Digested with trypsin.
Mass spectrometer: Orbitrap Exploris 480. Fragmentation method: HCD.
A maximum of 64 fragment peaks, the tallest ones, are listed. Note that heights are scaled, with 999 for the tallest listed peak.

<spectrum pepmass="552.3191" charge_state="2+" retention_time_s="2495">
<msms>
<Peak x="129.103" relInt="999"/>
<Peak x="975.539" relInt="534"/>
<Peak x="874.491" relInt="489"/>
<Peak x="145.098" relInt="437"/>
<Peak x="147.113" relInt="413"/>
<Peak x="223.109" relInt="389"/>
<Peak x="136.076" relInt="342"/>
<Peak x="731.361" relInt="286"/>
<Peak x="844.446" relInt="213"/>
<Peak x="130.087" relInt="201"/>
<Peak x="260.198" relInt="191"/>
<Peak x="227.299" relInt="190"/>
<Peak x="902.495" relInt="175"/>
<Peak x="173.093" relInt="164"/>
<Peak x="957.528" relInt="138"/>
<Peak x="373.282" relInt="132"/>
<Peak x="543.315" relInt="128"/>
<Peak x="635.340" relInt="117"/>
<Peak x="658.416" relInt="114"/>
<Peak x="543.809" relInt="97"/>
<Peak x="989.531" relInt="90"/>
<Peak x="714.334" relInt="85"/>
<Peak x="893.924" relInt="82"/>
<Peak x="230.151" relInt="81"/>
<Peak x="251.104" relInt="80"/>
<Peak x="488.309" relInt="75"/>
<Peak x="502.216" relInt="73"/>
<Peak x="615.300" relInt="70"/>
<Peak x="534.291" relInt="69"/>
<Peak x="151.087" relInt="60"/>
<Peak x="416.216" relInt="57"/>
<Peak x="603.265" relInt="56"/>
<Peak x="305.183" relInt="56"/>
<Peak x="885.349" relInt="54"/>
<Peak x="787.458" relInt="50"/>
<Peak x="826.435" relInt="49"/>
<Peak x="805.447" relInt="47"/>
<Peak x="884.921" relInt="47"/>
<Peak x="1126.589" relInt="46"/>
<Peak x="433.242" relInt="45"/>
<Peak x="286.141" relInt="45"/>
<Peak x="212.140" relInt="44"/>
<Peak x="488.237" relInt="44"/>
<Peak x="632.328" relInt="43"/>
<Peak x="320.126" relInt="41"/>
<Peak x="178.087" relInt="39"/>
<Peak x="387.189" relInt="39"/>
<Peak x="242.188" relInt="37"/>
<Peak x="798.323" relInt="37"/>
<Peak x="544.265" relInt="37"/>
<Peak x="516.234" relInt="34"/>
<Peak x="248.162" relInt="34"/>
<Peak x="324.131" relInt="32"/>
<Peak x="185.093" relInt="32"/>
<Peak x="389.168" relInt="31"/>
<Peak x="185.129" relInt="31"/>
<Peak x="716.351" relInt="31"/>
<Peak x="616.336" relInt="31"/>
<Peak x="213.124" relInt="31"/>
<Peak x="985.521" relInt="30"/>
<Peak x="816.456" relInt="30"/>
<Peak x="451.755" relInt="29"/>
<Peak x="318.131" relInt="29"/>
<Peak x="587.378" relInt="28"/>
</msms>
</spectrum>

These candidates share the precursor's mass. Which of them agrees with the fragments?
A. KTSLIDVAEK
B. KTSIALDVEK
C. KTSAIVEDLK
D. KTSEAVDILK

Final answer: D, KTSEAVDILK.

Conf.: confident
Peak labels:
129.10: y1-H2O
130.09: y1-NH3
147.11: y1
212.14: b2-H2O
213.12: b2-NH3
230.15: b2
242.19: y2-H2O
260.20: y2
286.14: internal AVD
318.13: internal TSE
373.28: y3
387.19: internal SEAV
389.17: internal TSEA
488.31: y4
543.32: p-H2O^2
543.81: p-NH3^2
587.38: y5
616.34: b6
658.42: y6
714.33: b7-NH3
731.36: b7
787.46: y7
826.44: b8-H2O
844.45: b8
874.49: y8
957.53: b9
975.54: y9